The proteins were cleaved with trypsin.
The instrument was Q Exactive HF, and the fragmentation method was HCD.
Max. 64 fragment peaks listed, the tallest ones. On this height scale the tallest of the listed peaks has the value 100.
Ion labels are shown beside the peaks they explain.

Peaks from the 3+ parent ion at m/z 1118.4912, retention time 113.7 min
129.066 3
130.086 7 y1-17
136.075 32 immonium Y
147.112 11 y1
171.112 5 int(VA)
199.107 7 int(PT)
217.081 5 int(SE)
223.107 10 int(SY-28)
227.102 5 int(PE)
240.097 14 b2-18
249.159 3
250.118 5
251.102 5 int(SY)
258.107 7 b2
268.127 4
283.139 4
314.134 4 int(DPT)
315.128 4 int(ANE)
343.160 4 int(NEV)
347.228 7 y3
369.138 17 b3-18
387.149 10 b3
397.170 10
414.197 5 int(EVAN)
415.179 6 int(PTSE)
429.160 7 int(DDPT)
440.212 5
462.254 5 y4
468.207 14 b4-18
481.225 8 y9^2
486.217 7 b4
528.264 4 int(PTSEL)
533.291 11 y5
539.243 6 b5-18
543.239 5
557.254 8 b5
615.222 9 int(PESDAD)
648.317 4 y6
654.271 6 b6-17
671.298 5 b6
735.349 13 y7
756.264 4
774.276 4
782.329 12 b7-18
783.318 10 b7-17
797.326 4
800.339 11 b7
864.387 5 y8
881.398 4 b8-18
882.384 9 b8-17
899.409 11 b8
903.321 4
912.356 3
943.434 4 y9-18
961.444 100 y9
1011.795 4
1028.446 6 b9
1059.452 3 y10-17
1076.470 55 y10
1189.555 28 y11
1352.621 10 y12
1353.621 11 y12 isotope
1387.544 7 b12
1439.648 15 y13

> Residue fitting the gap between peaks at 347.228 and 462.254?
Spacing 115.026 -> aspartate (D), residue mass 115.027.

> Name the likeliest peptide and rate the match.
1. EQEVANEVEEDDPTSELSYLDPESDADSIK (0.99)

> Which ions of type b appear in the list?
b2, b3, b4, b5, b6, b7, b8, b9 and b12.

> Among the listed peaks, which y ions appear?
y1, y3, y4, y5, y6, y7, y8, y9, y10, y11, y12 and y13.

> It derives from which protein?
Protein TAB2 homolog, chloroplastic (ATAB2, Q9SFB3, Arabidopsis thaliana), residues 61 to 90.